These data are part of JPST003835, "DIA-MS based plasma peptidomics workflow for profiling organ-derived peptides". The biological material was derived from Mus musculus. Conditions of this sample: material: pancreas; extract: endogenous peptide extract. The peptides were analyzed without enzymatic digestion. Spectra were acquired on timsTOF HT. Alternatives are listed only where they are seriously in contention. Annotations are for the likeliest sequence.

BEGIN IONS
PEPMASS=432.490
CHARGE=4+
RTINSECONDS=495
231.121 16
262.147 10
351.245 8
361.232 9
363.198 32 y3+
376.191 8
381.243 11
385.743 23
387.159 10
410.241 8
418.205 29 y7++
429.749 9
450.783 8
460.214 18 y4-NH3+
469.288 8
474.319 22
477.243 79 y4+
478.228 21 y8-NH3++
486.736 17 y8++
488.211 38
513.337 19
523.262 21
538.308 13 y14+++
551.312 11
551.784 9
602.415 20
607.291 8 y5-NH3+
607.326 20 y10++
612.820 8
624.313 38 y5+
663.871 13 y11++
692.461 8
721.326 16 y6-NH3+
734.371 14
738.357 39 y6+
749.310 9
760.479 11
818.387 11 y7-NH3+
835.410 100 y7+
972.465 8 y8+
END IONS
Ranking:
1. NSAKIIKHPNFNSRT, secure
PTMs: none | Formula: C75H123N25O22 | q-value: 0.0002 | Measured neutral mass: 1725.931 Da | Stretches of unproven order: S2-K4, I6-K7, S13-T15